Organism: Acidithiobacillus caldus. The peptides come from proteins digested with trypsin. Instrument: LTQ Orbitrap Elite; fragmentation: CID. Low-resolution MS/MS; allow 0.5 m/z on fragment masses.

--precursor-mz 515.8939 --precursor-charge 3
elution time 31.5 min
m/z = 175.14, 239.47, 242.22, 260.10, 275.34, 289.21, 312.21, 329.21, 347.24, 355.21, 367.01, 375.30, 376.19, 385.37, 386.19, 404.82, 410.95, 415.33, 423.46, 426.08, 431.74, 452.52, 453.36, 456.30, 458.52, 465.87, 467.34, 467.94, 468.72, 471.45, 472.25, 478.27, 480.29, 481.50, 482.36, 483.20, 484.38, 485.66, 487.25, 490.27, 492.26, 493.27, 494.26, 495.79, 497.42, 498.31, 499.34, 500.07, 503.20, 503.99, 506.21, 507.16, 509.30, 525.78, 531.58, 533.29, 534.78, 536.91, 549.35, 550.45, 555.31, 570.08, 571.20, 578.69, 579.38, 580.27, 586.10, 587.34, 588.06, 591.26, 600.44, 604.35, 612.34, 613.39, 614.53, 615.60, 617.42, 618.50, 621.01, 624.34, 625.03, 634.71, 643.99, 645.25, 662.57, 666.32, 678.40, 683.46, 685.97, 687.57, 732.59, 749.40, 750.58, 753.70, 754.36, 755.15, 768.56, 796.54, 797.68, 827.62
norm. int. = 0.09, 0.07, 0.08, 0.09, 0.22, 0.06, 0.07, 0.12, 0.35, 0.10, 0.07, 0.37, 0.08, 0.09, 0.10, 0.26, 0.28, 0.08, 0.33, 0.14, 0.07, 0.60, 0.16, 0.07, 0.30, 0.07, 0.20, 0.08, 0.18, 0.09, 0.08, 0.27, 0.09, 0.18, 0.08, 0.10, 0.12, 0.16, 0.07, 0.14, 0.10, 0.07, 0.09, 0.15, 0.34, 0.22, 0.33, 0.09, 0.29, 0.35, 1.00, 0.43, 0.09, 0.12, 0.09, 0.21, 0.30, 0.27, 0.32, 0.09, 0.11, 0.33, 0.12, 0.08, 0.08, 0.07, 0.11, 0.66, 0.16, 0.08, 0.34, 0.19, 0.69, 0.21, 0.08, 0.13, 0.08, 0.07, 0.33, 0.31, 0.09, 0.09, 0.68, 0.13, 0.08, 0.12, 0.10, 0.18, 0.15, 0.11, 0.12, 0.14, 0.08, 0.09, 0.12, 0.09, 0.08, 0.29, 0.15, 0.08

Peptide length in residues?
15 residues long.

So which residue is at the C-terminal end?
D, aspartate.

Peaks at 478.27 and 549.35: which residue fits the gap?
The difference is 71.08, which corresponds to alanine (A), residue mass 71.04.

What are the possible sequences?
DGSITGHEAEAMGRD 99%

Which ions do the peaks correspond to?
  260.10 b3
  347.24 y3
  355.21 b4-H2O
  375.30 y7 2+
  456.30 b5-H2O
  478.27 y4
  499.34 b10 2+
  534.78 b11 2+
  536.91 y10 2+
  549.35 y5
  550.45 y5 iso1
  587.34 y11 2+
  600.44 b12 2+
  643.99 y12 2+
  678.40 y6
  687.57 y13 2+
  749.40 y7
  750.58 y7 iso1

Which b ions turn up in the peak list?
b3, b10, b11 and b12.

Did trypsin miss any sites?
The sequence shows 1: after R14.

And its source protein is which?
Ferritin (BAE27_15605, A0A1E7Z0V5), residues 89 to 103.